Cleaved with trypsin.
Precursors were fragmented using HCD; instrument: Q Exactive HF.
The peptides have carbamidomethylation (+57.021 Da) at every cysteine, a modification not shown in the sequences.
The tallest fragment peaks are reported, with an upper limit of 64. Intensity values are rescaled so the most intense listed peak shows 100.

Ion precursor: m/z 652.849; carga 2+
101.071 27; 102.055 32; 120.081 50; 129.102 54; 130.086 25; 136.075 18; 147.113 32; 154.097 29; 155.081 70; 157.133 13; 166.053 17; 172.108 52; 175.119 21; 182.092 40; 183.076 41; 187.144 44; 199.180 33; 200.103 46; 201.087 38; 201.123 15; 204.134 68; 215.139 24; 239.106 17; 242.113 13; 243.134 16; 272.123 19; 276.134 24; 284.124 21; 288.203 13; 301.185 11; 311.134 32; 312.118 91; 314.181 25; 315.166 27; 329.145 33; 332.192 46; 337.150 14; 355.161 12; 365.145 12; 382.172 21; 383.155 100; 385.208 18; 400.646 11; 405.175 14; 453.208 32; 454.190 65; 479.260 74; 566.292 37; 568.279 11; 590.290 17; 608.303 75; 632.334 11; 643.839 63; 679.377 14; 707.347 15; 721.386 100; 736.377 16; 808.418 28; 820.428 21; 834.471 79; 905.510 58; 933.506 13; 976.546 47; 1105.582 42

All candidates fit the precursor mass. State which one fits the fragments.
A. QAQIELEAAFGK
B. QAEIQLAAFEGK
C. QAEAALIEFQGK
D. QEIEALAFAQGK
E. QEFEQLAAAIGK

It's C: QAEAALIEFQGK. Matched b and y ions by option: 4 for A, 6 for B, 12 for C, 3 for D and 3 for E.

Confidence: very strong, 99%
Annotation: b4-NH3 at 383.155, y6 at 721.386, b3-NH3 at 312.118, y7 at 834.471, y5 at 608.303, y4 at 479.260, y2 at 204.134, b5-NH3 at 454.190, precursor-H2O++ at 643.839, y8 at 905.510, y1-H2O at 129.102, a2 at 172.108, F immonium at 120.081, y9 at 976.546, y3 at 332.192, b2 at 200.103, y10 at 1105.582, b2-NH3 at 183.076, b2-H2O at 182.092, internal-AE at 201.087, b6-H2O at 566.292, b3 at 329.145, y1 at 147.113, b3-H2O at 311.134, b5-H2O at 453.208, E immonium at 102.055, b8-H2O at 808.418, y3-NH3 at 315.166, a1 at 101.071, y3-H2O at 314.181, y1-NH3 at 130.086, internal-FQ at 276.134, internal-IE-CO at 215.139, b4-H2O at 382.172, internal-AEA at 272.123, internal-EAAL at 385.208, y5-H2O at 590.290, internal-IE at 243.134, internal-EFQ at 405.175, b7-H2O at 679.377